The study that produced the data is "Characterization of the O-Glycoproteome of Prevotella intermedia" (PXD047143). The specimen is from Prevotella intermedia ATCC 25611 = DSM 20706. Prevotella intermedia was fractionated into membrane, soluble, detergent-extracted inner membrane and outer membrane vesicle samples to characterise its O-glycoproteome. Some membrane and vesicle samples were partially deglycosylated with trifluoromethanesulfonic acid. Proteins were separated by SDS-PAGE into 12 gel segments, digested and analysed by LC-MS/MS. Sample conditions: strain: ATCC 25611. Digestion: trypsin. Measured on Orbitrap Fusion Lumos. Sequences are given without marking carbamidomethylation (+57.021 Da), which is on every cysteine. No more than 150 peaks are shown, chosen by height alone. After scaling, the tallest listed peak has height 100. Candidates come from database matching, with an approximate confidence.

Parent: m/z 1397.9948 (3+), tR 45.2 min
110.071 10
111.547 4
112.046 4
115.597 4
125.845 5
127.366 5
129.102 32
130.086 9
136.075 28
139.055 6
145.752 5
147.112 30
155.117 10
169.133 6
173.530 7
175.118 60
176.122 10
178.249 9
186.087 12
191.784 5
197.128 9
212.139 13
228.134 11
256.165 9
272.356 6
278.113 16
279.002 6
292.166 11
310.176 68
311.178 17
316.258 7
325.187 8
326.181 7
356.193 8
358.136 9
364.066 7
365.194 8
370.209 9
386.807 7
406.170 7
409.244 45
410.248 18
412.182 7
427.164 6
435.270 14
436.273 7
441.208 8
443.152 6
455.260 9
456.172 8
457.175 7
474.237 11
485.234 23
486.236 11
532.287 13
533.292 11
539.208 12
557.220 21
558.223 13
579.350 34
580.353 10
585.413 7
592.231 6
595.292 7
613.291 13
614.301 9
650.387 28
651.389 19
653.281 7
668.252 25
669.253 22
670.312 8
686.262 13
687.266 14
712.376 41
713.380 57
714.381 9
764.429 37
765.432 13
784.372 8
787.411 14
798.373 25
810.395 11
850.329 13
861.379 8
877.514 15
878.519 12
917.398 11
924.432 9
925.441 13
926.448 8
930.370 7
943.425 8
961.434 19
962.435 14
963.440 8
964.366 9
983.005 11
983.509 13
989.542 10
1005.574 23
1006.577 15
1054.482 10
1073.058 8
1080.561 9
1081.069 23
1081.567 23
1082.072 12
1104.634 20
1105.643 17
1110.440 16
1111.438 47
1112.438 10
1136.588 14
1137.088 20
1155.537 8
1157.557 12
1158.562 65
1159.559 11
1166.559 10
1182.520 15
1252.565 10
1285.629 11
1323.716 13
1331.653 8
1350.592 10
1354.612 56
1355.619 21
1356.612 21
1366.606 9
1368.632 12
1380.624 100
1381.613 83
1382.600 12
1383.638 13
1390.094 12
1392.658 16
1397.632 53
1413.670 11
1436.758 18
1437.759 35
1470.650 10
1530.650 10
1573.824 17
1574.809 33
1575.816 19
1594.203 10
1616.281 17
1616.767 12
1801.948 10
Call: unidentified
Neutral mass: 4190.963 Da